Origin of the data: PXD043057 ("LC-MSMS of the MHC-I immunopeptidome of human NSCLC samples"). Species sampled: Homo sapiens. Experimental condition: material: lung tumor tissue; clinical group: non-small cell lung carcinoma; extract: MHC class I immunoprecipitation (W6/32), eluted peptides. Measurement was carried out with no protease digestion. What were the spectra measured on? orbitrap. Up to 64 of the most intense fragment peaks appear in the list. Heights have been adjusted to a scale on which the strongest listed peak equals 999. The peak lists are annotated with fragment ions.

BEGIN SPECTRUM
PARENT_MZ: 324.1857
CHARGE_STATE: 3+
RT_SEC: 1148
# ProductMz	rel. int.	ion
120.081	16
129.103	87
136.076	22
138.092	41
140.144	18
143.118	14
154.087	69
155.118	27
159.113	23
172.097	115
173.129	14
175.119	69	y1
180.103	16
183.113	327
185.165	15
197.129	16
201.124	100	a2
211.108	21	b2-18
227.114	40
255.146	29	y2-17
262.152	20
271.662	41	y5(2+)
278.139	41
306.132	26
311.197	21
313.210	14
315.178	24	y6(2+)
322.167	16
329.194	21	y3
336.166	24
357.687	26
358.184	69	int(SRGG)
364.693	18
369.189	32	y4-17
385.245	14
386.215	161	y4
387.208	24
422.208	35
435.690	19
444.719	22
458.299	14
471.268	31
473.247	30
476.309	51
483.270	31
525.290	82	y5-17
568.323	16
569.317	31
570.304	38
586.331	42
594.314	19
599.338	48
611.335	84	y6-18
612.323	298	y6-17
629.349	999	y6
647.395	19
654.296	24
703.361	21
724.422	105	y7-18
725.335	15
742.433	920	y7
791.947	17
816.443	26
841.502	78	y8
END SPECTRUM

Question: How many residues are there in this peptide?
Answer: A total of 9 residues.

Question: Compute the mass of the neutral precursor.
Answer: 969.535 Da, i.e. (m/z − 1.00728) × 3.

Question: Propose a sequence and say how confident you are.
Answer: EVISRGGPR [0.99]

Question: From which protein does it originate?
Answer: TRIO and F-actin-binding protein (TRIOBP, Q9H2D6), residues 1926 to 1934.

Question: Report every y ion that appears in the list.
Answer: y1, y3, y4, y5, y6, y7 and y8.